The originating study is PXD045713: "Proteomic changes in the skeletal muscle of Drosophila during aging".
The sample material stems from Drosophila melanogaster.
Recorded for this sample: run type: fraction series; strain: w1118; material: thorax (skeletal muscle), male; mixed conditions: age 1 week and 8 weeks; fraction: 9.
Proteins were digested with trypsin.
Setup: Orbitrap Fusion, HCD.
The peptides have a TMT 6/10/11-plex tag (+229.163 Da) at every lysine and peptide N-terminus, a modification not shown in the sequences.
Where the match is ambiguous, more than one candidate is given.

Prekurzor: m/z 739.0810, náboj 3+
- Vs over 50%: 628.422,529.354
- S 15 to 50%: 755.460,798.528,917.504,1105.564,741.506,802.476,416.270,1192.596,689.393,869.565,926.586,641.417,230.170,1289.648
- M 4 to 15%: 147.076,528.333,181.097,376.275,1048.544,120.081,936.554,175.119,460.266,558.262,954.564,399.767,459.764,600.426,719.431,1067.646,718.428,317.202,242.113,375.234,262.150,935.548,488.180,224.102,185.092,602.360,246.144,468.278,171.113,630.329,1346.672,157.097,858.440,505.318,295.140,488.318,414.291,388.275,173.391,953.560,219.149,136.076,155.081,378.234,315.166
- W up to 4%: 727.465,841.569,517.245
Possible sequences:
  SVLVIGAGPSGMDLSNIISR: firm, 99%
Elemental formula: C93[13C]4H168N25[15N]O30S
Calculated monoisotopic mass: 2214.2245 Da
Mass error: -1.5 ppm
Species: Drosophila melanogaster
Residues the ladder does not order: none
Ions assigned: 155.081 (internal GP), 157.097 (internal PS-CO), 171.113 (internal IG), 175.119 (y1), 185.092 (internal PS), 224.102 (internal GPS-H2O), 230.170 (intact tag), 242.113 (internal GPS), 262.150 (y2), 315.166 (internal LSN), 317.202 (b1), 375.234 (y3), 388.275 (a2), 416.270 (b2), 488.180 (internal PSGMD), 488.318 (y4), 529.354 (b3), 600.426 (a4), 602.360 (y5), 628.422 (b4), 689.393 (y6), 741.506 (b5), 798.528 (b6), 802.476 (y7), 841.569 (a7), 869.565 (b7), 917.504 (y8), 926.586 (b8), 1048.544 (y9), 1105.564 (y10), 1192.596 (y11), 1289.648 (y12), 1346.672 (y13)
Likely co-fragmented peptide: GDDLLDTLTAAIDDPDNGR (3+, m/z 739.37): 517.245 (b3), 558.262 (y5), 630.329 (b4), 858.440 (b6)